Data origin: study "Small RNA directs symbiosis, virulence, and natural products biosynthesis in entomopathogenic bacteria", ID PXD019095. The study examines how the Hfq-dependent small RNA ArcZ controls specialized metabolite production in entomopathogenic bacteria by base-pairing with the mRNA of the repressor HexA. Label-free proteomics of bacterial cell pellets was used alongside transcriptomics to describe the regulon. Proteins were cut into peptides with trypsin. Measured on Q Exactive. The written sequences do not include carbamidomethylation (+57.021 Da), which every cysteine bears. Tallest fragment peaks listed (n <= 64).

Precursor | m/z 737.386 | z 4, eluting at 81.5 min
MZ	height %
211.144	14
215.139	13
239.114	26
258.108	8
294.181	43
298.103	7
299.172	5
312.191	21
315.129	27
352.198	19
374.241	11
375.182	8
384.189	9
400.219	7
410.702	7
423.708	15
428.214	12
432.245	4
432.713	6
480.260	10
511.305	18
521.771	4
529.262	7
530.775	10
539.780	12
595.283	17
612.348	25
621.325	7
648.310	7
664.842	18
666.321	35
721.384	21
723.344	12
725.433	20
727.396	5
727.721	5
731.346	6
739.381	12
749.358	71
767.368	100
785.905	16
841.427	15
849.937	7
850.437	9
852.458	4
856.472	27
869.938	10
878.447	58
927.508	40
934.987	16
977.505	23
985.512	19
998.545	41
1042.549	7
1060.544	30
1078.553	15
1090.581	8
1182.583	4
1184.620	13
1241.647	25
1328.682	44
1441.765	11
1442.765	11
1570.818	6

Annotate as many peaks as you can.
374.241 y3 +NLK
612.348 y5 +TH
725.433 y6 +L
856.472 y7 +M
927.508 y8 +A
998.545 y9 +A
1184.620 y10 +W
1241.647 y11 +G
621.325 y11²⁺
1328.682 y12 +S
664.842 y12²⁺
1441.765 y13 +I
721.384 y13²⁺
1570.818 y14 +E
785.905 y14²⁺
849.937 y15²⁺ +Q
878.447 y16²⁺ +G
934.987 y17²⁺ +L
985.512 y18²⁺ +T
1090.581 y20²⁺ +PL
727.396 y20³⁺
239.114 b2 +TH
352.198 b3 +L
480.260 b4 +Q
595.283 b5 +D
666.321 b6 +A
767.368 b7 +T
384.189 b7²⁺
432.713 b8²⁺ +P
977.505 b9 +L
1078.553 b10 +T
539.780 b10²⁺
841.427 y15-NH3²⁺
869.938 y16-NH3²⁺
648.310 b6-H2O
749.358 b7-H2O
375.182 b7-H2O²⁺
423.708 b8-H2O²⁺
1060.544 b10-H2O
530.775 b10-H2O²⁺
739.381 a7
211.144 int(PL)
215.139 int(LT)
258.108 int(QE)
294.181 int(TPL-H2O)
299.172 int(LGQ)
312.191 int(TPL)
315.129 int(QDA)
400.219 int(TLGQ)
428.214 int(LQDA)
727.721 y20³⁺ 13C
850.437 y15²⁺ 13C
1442.765 y13 13C

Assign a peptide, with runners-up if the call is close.
THLQDATPLTLGQEISGWAAMLTHNLK, probability 99%

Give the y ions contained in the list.
y3, y5, y6, y7, y8, y9, y10, y11, y12, y13, y14, y15, y16, y17, y18 and y20.

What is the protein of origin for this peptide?
Fumarate hydratase class II (fumC, Q7N4H8), residues 187 to 213.

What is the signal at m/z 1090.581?
Assignment for m/z 1090.581: y20²⁺, i.e. the last 20 residues (PLTLGQEISGWAAMLTHNLK), charge 2+.

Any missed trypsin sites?
Zero.